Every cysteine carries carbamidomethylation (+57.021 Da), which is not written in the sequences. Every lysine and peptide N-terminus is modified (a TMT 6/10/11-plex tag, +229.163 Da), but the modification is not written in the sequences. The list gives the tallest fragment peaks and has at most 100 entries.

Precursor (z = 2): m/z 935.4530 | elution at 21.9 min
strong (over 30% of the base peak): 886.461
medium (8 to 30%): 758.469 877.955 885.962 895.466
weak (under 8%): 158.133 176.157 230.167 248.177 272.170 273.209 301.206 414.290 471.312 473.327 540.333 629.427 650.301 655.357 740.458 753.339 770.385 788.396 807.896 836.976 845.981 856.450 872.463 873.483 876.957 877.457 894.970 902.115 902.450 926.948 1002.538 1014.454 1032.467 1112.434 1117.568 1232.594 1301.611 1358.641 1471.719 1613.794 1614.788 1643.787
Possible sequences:
- ALGS(+79.97)DDEDERPK: almost certain, 99%
Molecular formula: C69[13C]8H127N18[15N]2O31P
Calculated monoisotopic mass: 1868.8923 Da
Mass error: -0.4 ppm
Explained intensity: 67%
From protein: Protein IWS1 homolog isoform X1 (iws1, A0A8M1RRH3)
Protein positions: 195-206
Peaks accounted for: a1+ 273.21, b1+ 301.21, b2+ 414.29, b3+ 471.31, y2+ 473.33, b4-H3PO4+ 540.33, y3+ 629.43, b10-H3PO4++ 650.30, b5-H3PO4+ 655.36, y4-H2O+ 740.46, b5+ 753.34, y4+ 758.47, b6-H3PO4+ 770.39, parent-H3PO4++ 886.46, y6+ 1002.54, b8-H3PO4+ 1014.45, b8+ 1112.43, y7+ 1117.57, y8+ 1232.59, y9-H3PO4+ 1301.61, y10-H3PO4+ 1358.64, y11-H3PO4+ 1471.72

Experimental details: Species of origin: Danio rerio. Liver lysis in 8 M urea, trypsin digestion, TMT labelling and pooling, high-pH reverse-phase fractionation into 6 fractions, IMAC phosphopeptide enrichment; nanoLC (EASY-nLC 1000) Q Exactive Plus DDA, HCD. Proteolysis was carried out with trypsin. Setup: Q Exactive Plus, HCD.